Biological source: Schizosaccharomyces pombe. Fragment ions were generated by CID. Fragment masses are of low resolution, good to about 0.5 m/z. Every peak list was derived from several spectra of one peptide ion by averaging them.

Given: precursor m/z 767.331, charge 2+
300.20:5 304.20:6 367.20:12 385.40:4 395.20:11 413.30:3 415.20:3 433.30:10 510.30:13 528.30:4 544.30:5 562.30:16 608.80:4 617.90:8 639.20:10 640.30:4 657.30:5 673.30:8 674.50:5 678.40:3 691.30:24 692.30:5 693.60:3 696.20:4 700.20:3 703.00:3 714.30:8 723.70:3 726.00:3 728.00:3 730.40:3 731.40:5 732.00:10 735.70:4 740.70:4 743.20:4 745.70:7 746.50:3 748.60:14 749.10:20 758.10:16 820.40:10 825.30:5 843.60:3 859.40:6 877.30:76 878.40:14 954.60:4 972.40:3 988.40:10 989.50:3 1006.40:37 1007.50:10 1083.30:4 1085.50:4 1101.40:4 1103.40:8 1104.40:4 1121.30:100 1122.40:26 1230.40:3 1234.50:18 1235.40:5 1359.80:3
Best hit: EGLIDEGEEEEER
Confidence in the match: 0.99
PTMs: none | Calculated monoisotopic mass: 1532.6478 Da | From protein: Protein mak16 (mak16, Q9UTE6) | Taxon: Schizosaccharomyces pombe | Order not fixed by the main ion series: G2-L3, E12-R13
Ion assignments: 300.20 -> b3 | 304.20 -> y2 | 395.20 -> b4-18 | 413.30 -> b4 | 415.20 -> y3-18 | 433.30 -> y3 | 510.30 -> b5-18 | 528.30 -> b5 | 544.30 -> y4-18 | 562.30 -> y4 | 617.90 -> y10^2 | 639.20 -> b6-18 | 640.30 -> b6-18 M+1 | 657.30 -> b6 | 673.30 -> y5-18 | 691.30 -> y5 | 692.30 -> y5 M+1 | 703.00 -> y12^2 | 714.30 -> b7 | 758.10 -> precursor-18^2 | 820.40 -> y6 | 825.30 -> b8-18 | 859.40 -> y7-18 | 877.30 -> y7 | 878.40 -> y7 M+1 | 972.40 -> b9 | 988.40 -> y8-18 | 989.50 -> y8-18 M+1 | 1006.40 -> y8 | 1007.50 -> y8 M+1 | 1101.40 -> b10 | 1103.40 -> y9-18 | 1121.30 -> y9 | 1122.40 -> y9 M+1 | 1230.40 -> b11 | 1234.50 -> y10 | 1235.40 -> y10 M+1